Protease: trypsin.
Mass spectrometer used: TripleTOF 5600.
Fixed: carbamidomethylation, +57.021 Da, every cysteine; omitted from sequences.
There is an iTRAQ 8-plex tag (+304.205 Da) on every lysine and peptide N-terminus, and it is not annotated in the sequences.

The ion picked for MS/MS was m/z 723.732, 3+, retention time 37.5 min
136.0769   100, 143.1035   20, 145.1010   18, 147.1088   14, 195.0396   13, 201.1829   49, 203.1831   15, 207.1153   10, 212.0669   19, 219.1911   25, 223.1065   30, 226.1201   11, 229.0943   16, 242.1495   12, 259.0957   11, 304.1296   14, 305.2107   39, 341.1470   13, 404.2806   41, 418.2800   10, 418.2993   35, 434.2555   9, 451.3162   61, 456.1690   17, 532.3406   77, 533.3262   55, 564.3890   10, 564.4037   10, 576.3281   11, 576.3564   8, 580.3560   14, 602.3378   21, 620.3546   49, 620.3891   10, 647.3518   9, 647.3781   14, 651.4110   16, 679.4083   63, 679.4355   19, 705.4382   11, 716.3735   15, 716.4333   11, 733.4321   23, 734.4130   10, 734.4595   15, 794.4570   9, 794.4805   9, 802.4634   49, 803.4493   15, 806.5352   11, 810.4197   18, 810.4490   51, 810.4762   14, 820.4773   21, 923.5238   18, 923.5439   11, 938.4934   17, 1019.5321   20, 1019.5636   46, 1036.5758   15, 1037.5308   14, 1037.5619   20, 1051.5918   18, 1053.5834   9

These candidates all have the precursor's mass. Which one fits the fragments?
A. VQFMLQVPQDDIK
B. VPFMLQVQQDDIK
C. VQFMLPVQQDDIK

A, which is VQFMLQVPQDDIK.

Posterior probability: 0.99
Marked peaks: 305.21: whole tag, 341.15: int(PQD), 404.28: b1, 451.32: y1, 532.34: b2, 564.40: y2, 651.41: a3, 679.41: b3, 679.44: y3, 794.46: y4, 810.45: b4, 923.52: b5, 1019.56: y6, 1051.59: b6